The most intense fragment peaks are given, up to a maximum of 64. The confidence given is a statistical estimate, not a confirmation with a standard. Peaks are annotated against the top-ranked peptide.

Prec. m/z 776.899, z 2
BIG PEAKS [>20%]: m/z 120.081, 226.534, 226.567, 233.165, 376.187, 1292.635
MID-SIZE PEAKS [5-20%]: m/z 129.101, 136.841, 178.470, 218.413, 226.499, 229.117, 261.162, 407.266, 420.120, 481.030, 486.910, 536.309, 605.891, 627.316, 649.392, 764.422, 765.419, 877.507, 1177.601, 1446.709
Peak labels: {"y3": 407.266, "y4": 536.309, "y5": 649.392, "y6": 764.422, "y7": 877.507, "y10": 1177.601, "y11": 1292.635, "b2": 261.162, "b3": 376.187, "y1-H2O": 129.101, "a2": 233.165, "LD internal": 229.117, "imm. F": 120.081}
Top candidate: FLDANDLDIEFLK (99%)
Molecular formula: C72H109N15O23 | Monoisotopic mass: 1551.7821 Da | Share of listed intensity explained: 62% | Bonds covered: 7 of 12 | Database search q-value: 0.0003 | Protein match: Pyrophosphate--fructose 6-phosphate 1-phosphotransferase (pfp, A0A1M7T957) | Precursor neutral mass: 1551.783 Da

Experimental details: The sample under study is from Fervidobacterium gondwanense DSM 13020. The study asks which enzymes thermophilic Fervidobacterium strains use to degrade feather keratin, comparing cells grown on chicken feather or glucose as sole carbon source. This dataset covers the non-keratinolytic strain F. gondwanense DSM 13020, used as a negative control, with both cellular proteome and exoproteome analysed by label-free shotgun proteomics. Experimental condition: strain: DSM 13020; genome: CP126501. The enzyme used for digestion was trypsin. For these measurements the instrument was Orbitrap Exploris 480.